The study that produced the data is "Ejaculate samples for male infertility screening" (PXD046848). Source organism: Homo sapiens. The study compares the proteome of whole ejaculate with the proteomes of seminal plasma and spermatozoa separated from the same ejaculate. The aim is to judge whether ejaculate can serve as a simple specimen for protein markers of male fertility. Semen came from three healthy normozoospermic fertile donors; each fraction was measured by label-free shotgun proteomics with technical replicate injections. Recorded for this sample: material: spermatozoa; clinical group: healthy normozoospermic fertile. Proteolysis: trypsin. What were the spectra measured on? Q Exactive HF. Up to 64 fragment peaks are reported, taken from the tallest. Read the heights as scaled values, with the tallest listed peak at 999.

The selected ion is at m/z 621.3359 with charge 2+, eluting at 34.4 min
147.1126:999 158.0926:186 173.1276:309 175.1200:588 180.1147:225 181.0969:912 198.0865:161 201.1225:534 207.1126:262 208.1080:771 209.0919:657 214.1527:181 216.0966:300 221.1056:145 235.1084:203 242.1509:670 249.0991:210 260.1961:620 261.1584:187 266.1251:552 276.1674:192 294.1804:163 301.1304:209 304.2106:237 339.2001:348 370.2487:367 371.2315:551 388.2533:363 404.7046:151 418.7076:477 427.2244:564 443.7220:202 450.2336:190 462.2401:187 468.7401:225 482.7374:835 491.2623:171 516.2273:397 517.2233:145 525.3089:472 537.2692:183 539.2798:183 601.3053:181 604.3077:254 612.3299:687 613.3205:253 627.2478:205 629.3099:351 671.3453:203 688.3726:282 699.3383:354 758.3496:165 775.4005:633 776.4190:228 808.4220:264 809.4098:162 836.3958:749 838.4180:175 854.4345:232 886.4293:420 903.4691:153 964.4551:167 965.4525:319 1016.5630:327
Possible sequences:
* QPLQSYHQLK | 99%
Elemental formula: C56H88N16O16
Calculated monoisotopic mass: 1240.6564 Da
Precursor mass error: +0.7 ppm
Matched intensity: 59%
Bonds covered: 8 of 9
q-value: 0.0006
Organism: Homo sapiens
Peak assignments: y1 147.1126, QS-H2O internal 198.0865, b2-H2O 208.1080, b2-NH3 209.0919, LQ-CO internal 214.1527, QS internal 216.0966, LQ internal 242.1509, y2 260.1961, HQ internal 266.1251, YH internal 301.1304, b3 339.2001, y3-NH3 371.2315, y3 388.2533, b7-H2O++ 418.7076, y7-NH3++ 443.7220, b4-NH3 450.2336, b8-H2O++ 482.7374, y4 525.3089, b5-NH3 537.2692, b9-H2O++ 539.2798, precursor-H2O++ 612.3299, y5-NH3 671.3453, y5 688.3726, b6-H2O 699.3383, y6 775.4005, b7-H2O 836.3958, y7-NH3 886.4293, y7 903.4691, b8-H2O 964.4551, b8-NH3 965.4525, y8 1016.5630